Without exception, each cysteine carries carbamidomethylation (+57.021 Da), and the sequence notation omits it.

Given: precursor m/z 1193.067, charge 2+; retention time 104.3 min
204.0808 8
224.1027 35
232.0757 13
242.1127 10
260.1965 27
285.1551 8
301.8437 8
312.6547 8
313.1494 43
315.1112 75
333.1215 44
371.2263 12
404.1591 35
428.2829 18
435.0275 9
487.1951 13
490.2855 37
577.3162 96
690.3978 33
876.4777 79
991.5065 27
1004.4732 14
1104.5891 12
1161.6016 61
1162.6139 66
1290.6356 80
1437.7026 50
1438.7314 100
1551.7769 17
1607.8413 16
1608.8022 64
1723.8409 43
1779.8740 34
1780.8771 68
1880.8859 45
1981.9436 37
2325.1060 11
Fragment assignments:
m/z 260.1965: y2
m/z 490.2855: y4
m/z 577.3162: y5
m/z 690.3978: y6
m/z 876.4777: y7
m/z 991.5065: y8
m/z 1104.5891: y9
m/z 1161.6016: y10
m/z 1290.6356: y11
m/z 1437.7026: y12
m/z 1607.8413: y14
m/z 1779.8740: y16
m/z 1981.9436: y18
m/z 333.1215: b3
m/z 404.1591: b4
m/z 371.2263: y3-H2O
m/z 315.1112: b3-H2O
m/z 487.1951: b5-H2O
m/z 204.0808: int(CA-CO)
m/z 232.0757: int(CA)
m/z 1162.6139: y10 iso1
m/z 1780.8771: y16 iso1
Suggested sequence: ATCATTGDGLFEGLDWLSTELK
Estimated confidence: confident, 99%
Other possibilities: none found
Chemical formula: C104H161N25O37S | Matched intensity: 68% | Bonds covered: 14 of 21 | Protein match: ADP-ribosylation factor (SMACR_01609, A0A8S9A3R3) | Residues: 160-181 | Organism: Sordaria macrospora | Precursor neutral mass: 2384.119 Da | Specificity: one end was not made by the enzyme | Order not fixed by the main ion series: A1-C3, G7-D8, G9-L10, T19-E20, L21-K22

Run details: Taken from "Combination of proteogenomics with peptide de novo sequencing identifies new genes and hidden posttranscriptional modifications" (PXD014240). Source organism: Sordaria macrospora. Recorded for this sample: strain: R19027 (wild type); genotype: wild type; genome: PRJNA391581; material: mycelium; time: 7 days; medium: BMM liquid medium; method: trypsin digestion, pH 8. Peptides were produced with trypsin as the protease.